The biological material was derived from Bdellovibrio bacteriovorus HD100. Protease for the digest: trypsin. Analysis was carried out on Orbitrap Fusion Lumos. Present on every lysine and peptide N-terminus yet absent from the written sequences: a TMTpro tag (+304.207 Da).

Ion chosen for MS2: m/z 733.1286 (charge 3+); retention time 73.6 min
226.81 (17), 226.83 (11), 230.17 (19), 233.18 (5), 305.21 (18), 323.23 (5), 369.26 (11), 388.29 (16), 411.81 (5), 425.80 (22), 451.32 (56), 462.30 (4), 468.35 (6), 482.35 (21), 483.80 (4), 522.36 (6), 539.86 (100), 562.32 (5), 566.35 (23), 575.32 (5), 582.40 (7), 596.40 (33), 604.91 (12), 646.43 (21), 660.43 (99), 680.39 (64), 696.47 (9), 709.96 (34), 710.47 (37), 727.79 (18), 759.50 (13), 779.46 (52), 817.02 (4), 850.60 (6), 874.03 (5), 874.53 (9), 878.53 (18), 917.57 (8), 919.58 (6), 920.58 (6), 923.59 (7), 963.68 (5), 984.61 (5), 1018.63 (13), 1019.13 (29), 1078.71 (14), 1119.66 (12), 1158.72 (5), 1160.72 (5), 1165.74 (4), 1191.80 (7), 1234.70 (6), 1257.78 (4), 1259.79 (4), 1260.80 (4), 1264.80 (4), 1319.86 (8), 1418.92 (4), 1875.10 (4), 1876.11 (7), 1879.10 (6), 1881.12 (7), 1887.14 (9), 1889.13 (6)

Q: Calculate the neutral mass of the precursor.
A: Multiplying (m/z − 1.00728) by 3 gives a neutral mass of 2196.364 Da.

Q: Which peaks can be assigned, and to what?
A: 451.32: y1 +K, 566.35: y2 +D, 680.39: y3 +N, 779.46: y4 +V, 878.53: y5 +V, 1119.66: y7 +LQ, 1234.70: y8 +D, 369.26: b1^2 +K, 850.60: b2 +L, 425.80: b2^2, 963.68: b3 +I, 482.35: b3^2, 1078.71: b4 +D, 539.86: b4^2, 1191.80: b5 +L, 596.40: b5^2, 1319.86: b6 +Q, 660.43: b6^2, 1418.92: b7 +V, 709.96: b7^2, 759.50: b8^2 +V, 874.03: b10^2 +ND, 305.21: tag ion, 710.47: b7^2 13C, 874.53: b10^2 13C

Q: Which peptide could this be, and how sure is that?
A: {"KLIDLQVVNDK": "99%"}

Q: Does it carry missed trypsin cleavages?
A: Total missed: 1 (after K1).

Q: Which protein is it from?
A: Uncharacterized protein (Bd0086, Q6MRJ3), residues 440 to 450.

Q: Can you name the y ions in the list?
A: y1, y2, y3, y4, y5, y7 and y8.